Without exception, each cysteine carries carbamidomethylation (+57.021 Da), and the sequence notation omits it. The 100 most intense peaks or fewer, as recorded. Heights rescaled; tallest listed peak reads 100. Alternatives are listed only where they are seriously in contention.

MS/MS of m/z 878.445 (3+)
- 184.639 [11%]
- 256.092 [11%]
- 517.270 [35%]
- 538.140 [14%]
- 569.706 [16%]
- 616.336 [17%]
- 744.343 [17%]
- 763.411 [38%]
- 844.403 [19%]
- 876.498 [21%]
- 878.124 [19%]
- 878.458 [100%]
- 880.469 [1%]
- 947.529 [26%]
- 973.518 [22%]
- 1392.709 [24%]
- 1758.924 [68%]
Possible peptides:
1. EKQVLFTTPYYDNSALFVGQQGK, tentative
Identified fragments: 517.270 y_5, 616.336 y_6, 763.411 y_7, 876.498 y_8, 947.529 b_8

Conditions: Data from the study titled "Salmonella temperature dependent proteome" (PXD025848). Origin (species): Salmonella enterica subsp. enterica serovar Typhimurium str. 14028S. Experimental condition: strain: 14028s (NCTC 12023); genotype: wild type; material: whole cell lysate; treatment: growth temperature 20 °C; medium: LB medium. Digestion protease: trypsin. Spectrometer: Q Exactive.